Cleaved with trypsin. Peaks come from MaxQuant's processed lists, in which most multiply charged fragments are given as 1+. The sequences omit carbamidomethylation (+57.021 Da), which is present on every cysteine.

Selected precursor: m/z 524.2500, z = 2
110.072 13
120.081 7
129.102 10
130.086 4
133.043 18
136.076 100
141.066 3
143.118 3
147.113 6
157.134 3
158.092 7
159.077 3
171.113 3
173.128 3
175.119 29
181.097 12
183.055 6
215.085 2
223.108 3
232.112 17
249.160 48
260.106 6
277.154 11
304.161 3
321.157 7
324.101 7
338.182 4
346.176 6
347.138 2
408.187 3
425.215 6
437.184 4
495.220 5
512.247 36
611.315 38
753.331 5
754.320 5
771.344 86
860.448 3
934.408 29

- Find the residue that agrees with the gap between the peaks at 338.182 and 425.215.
  The difference is 87.033, which corresponds to serine (S), residue mass 87.032.

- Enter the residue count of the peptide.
  Its length is 8 residues.

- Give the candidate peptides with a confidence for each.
  IYCVSSYR - 0.99

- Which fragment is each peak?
  133.043: imm C(cam), 136.076: imm Y, 158.092: y1-NH3, 175.119: y1, 232.112: internal-CV-CO, 249.160: a2, 260.106: internal-CV, 277.154: b2, 321.157: y2-NH3, 324.101: internal-YC, 338.182: y2, 347.138: internal-CVS, 408.187: y3-NH3, 425.215: y3, 437.184: b3, 495.220: y4-NH3, 512.247: y4, 611.315: y5, 753.331: y6-H2O, 754.320: y6-NH3, 771.344: y6, 934.408: y7

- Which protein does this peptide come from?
  BRCA1-associated RING domain protein 1-like (LOC118278879, A0A9R0ES10, Spodoptera frugiperda), residues 302 to 309; the same sequence is also encoded elsewhere (other genes: 1).

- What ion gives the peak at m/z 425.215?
  It is y3 at m/z 425.215: the last 3 residues (SYR), charge 1+.

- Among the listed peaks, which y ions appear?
  y1, y2, y3, y4, y5, y6 and y7.

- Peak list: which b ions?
  b2 and b3.